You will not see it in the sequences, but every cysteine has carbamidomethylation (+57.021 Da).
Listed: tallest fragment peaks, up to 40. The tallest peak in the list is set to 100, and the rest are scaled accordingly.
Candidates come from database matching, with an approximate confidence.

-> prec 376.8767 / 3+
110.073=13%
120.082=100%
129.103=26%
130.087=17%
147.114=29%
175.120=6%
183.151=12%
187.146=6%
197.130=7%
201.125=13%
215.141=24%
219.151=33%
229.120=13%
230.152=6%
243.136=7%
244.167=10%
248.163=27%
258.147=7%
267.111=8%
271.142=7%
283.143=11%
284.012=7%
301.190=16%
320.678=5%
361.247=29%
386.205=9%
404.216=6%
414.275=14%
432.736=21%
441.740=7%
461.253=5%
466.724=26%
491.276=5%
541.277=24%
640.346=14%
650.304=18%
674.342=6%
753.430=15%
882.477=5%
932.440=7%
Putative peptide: FVELVHQQ[Deamidated]K - 50%; FVELVHQ[Deamidated]QK - 50%
Source protein: THO complex subunit 2 (THOC2, Q8NI27) | Protein positions: 999-1007 | Precursor neutral mass: 1127.608 Da
Peak labels (best match): 110.073 = H immonium | 120.082 = F immonium | 129.103 = y1-H2O | 130.087 = y1-NH3 | 147.114 = y1 | 201.125 = internal VE-CO | 215.141 = internal EL-CO | 219.151 = a2 | 229.120 = internal VE | 243.136 = internal EL | 258.147 = y2-H2O | 271.142 = y4^2+ | 320.678 = y5^2+ | 386.205 = y3-H2O | 404.216 = y3 | 432.736 = y7-H2O^2+ | 441.740 = y7^2+ | 491.276 = y8^2+ | 541.277 = y4 | 640.346 = y5 | 753.430 = y6 | 882.477 = y7

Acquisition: The sample derives from Homo sapiens. Digestion enzyme: trypsin. Spectra were acquired by HCD fragmentation.